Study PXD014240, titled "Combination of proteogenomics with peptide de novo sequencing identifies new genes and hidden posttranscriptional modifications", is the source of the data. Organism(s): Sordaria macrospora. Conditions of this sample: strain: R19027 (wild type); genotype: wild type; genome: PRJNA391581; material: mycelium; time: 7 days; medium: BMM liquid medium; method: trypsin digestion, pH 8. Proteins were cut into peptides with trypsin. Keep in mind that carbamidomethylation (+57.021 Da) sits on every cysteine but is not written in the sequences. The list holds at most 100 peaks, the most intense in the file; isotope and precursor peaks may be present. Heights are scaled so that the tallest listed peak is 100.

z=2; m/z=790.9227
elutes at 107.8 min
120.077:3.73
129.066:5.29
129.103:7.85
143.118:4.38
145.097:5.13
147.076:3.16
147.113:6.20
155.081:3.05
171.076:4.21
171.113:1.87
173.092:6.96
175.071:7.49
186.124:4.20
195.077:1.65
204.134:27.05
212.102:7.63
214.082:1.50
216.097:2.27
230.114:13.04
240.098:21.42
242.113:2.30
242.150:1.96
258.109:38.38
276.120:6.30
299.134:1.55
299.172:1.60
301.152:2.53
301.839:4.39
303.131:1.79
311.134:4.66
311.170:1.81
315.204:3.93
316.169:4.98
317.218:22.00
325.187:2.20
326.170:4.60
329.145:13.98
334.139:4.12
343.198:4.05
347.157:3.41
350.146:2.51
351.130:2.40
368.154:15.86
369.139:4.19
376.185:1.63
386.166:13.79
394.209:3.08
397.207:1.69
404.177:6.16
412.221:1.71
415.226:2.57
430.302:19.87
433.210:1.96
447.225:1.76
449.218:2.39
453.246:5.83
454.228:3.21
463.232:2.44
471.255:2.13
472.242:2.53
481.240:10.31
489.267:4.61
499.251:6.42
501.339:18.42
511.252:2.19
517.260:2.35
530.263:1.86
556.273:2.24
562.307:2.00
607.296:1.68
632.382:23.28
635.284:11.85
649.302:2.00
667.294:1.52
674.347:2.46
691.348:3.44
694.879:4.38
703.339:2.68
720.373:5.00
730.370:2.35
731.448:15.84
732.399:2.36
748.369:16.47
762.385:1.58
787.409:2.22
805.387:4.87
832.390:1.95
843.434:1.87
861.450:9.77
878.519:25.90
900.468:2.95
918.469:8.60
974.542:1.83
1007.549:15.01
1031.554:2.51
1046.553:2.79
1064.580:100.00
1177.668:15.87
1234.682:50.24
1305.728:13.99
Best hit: SSTAGLGEFVMALLGK
Match probability: 0.99
Formula: C70H117N17O22S; Calculated mass: 1579.8280 Da; Bonds covered: 14 of 15; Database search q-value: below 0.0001; Source protein: Uncharacterized protein (SMACR_03336, A0A8S8ZG01); Residues whose order the peaks leave open: none
Fragment ions: y1 147.113 | y2 204.134 | y3 317.218 | y4 430.302 | y5 501.339 | y6 632.382 | y7 731.448 | y8 878.519 | y9 1007.549 | y10 1064.580 | y11 1177.668 | y12 1234.682 | y13 1305.728 | b2 175.071 | b3 276.120 | b4 347.157 | b5 404.177 | b6 517.260 | y1-H2O 129.103 | y2-H2O 186.124 | y14-H2O²⁺ 694.879 | b3-H2O 258.109 | b4-H2O 329.145 | b5-H2O 386.166 | b6-H2O 499.251 | b7-H2O 556.273 | b9-H2O 832.390 | a2 147.076 | a5 376.185 | a6 489.267 | internal-AG 129.066 | internal-GL-CO 143.118 | internal-TA-CO 145.097 | internal-TA-H2O 155.081 | internal-GL 171.113 | internal-TA 173.092 | internal-TAG-H2O 212.102 | internal-TAG 230.114 | internal-AGL 242.150 | internal-AGLG 299.172 | internal-MAL 316.169 | internal-GEF 334.139 | internal-TAGL 343.198 | internal-GEFV 433.210 | internal-LGEF 447.225 | internal-FVMA 449.218